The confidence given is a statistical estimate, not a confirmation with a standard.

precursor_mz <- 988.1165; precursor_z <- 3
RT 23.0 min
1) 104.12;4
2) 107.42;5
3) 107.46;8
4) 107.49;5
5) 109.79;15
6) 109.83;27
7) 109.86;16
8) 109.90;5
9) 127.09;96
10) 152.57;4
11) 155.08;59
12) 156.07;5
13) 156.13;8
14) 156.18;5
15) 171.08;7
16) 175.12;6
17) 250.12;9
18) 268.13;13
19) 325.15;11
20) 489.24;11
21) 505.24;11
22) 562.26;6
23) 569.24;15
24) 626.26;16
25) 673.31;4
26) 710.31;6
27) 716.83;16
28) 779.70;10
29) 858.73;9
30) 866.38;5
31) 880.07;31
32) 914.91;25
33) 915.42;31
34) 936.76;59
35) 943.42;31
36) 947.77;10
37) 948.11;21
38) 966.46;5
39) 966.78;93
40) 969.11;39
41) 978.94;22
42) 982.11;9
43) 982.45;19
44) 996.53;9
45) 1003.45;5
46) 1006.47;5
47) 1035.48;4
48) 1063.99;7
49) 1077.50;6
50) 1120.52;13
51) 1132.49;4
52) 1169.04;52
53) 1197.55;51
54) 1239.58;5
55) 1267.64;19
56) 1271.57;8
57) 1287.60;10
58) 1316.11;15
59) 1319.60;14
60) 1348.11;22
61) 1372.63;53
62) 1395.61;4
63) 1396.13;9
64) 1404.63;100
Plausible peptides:
- GPP(+15.99)GPM(+15.99)GPP(+15.99)GLAGPP(+15.99)GESGREGSP(+15.99)GAEGSP(+15.99)GR	0.50
- GPP(+15.99)GP(+15.99)MGPP(+15.99)GLAGPP(+15.99)GESGREGSP(+15.99)GAEGSP(+15.99)GR	0.25
The fragments leave the site open.
Neutral mass: 2961.328 Da
Ions assigned (top candidate):
1) 104.12;4 unassigned
2) 107.42;5 unassigned
3) 107.46;8 unassigned
4) 107.49;5 unassigned
5) 109.79;15 unassigned
6) 109.83;27 unassigned
7) 109.86;16 unassigned
8) 109.90;5 unassigned
9) 127.09;96 a(2)
10) 152.57;4 unassigned
11) 155.08;59 b(2)
12) 156.07;5 unassigned
13) 156.13;8 unassigned
14) 156.18;5 unassigned
15) 171.08;7 int P(+15.99)G
16) 175.12;6 y(1)
17) 250.12;9 b(3)-H2O
18) 268.13;13 b(3)
19) 325.15;11 b(4)
20) 489.24;11 y(5)
21) 505.24;11 b(6)-CH4SO
22) 562.26;6 b(7)-CH4SO
23) 569.24;15 b(6)
24) 626.26;16 b(7)
25) 673.31;4 y(14)²⁺
26) 710.31;6 unassigned
27) 716.83;16 y(15)²⁺
28) 779.70;10 unassigned
29) 858.73;9 unassigned
30) 866.38;5 y(18)²⁺
31) 880.07;31 unassigned
32) 914.91;25 y(19)²⁺
33) 915.42;31 y(19)²⁺ isotope
34) 936.76;59 y(30)³⁺
35) 943.42;31 y(20)²⁺
36) 947.77;10 unassigned
37) 948.11;21 unassigned
38) 966.46;5 unassigned
39) 966.78;93 p-CH4SO³⁺
40) 969.11;39 y(31)³⁺
41) 978.94;22 y(21)²⁺
42) 982.11;9 p-H2O³⁺
43) 982.45;19 p-NH3³⁺
44) 996.53;9 unassigned
45) 1003.45;5 y(11)
46) 1006.47;5 b(11)
47) 1035.48;4 y(22)²⁺
48) 1063.99;7 y(23)²⁺
49) 1077.50;6 b(12)
50) 1120.52;13 y(24)²⁺
51) 1132.49;4 y(12)
52) 1169.04;52 y(25)²⁺
53) 1197.55;51 y(26)²⁺
54) 1239.58;5 unassigned
55) 1267.64;19 unassigned
56) 1271.57;8 y(13)-NH3
57) 1287.60;10 y(28)-CH4SO²⁺
58) 1316.11;15 y(29)-CH4SO²⁺
59) 1319.60;14 y(28)²⁺
60) 1348.11;22 y(29)²⁺
61) 1372.63;53 y(30)-CH4SO²⁺
62) 1395.61;4 unassigned
63) 1396.13;9 y(30)-NH3²⁺
64) 1404.63;100 y(30)²⁺

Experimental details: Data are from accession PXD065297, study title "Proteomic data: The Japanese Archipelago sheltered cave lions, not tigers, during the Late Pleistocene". Conditions of this sample: organism: Panthera leo; material: bone; setting: modern museum specimen; extract: ammonium bicarbonate extraction, trypsin digestion. Proteolysis was carried out with trypsin. The spectra come from Orbitrap Exploris 480, and fragmentation was by HCD.